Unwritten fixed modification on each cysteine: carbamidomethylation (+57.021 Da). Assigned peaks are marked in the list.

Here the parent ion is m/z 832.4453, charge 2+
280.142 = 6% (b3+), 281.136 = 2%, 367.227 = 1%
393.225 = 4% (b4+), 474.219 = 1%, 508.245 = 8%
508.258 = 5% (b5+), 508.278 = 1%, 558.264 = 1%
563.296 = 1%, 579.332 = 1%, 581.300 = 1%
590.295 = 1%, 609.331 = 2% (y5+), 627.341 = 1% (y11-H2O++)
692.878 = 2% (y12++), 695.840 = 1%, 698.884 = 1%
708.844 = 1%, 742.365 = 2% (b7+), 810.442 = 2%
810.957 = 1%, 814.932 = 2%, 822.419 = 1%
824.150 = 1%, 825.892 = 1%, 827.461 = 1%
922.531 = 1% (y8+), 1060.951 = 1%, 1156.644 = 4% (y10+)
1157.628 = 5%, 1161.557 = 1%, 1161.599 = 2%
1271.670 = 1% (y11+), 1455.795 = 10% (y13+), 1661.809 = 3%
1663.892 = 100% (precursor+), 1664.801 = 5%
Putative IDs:
1. AHAIDPHISIATVYR: 90%
Modifications: none; Molecular formula: C75H118N22O21; Precursor error: -4.9 ppm; Neutral mass: 1662.876 Da; Order taken from the database: A1-H2, P6-H7, I8-I10, A11-R15

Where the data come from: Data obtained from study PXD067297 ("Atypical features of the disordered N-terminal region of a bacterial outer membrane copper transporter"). Sample species: Caulobacter vibrioides NA1000. Recorded for this sample: strain: NA1000; medium: PYE. Proteins were digested with trypsin. Source instrument: timsTOF Pro.